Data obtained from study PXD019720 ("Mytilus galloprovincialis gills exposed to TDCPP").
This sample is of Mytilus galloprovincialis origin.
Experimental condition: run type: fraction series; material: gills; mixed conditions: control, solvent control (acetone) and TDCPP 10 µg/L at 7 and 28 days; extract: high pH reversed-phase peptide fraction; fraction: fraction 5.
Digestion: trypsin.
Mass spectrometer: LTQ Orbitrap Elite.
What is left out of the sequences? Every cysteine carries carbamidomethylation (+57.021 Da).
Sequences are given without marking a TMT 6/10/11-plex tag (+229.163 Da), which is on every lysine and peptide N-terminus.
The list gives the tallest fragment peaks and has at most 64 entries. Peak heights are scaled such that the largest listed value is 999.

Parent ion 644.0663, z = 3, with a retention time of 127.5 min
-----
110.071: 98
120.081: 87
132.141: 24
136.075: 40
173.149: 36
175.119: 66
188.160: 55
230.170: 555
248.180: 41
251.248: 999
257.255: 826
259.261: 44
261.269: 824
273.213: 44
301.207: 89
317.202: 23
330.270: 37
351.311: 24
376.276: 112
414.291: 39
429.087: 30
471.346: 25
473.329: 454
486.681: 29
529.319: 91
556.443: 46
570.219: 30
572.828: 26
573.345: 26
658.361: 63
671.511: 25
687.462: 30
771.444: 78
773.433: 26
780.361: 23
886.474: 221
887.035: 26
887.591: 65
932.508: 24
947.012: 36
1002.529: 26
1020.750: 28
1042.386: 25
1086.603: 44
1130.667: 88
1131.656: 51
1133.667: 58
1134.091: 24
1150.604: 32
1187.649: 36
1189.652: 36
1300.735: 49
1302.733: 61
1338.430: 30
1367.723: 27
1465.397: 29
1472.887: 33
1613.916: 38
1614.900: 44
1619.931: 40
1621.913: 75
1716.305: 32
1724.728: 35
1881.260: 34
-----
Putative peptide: ALDELDKTIPK (high, 99%)
Elemental formula: C79[13C]12H155N16[15N]3O25; Calculated mass: 1929.1755 Da; Error: +0.8 ppm; Share of listed intensity explained: 28%; Cleavages seen: 9 of 10; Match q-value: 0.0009; From protein: Rho GTPase-activating protein 17/44 (MGAL_10B048851, A0A8B6CSD0); Protein's organism: Mytilus galloprovincialis; Order taken from the database: T8-I9
Matched peaks: 376.276: y1, 473.329: y2, 687.462: y4, 301.207: b1, 414.291: b2, 529.319: b3, 658.361: b4, 771.444: b5, 886.474: b6, 273.213: a1, 230.170: tag ion